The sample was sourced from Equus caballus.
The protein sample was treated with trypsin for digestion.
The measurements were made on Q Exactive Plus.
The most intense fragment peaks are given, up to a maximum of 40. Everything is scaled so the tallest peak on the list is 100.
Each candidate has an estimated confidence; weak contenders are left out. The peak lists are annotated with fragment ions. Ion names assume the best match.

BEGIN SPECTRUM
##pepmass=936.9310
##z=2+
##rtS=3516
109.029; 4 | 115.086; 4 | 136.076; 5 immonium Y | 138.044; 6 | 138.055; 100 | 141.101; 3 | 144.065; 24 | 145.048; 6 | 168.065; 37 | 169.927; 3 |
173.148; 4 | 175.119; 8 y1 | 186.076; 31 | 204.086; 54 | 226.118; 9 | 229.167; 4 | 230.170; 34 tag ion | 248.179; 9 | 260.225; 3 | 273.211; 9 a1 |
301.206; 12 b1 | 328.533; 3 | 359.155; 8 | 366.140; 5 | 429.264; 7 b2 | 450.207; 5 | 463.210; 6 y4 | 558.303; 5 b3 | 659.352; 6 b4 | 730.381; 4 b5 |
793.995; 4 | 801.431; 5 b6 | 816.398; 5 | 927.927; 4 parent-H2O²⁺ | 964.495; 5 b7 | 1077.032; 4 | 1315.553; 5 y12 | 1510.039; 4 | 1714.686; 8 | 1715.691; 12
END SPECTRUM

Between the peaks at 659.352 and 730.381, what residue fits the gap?
The difference is 71.029, which corresponds to alanine (A), residue mass 71.037.

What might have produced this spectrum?
(tmt)-AQETAAYESTEAC(cam)GR
Est. probability: 0.99

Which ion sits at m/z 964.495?
Peak m/z 964.495 -> b7: the first 7 residues (AQETAAY), charge 1+.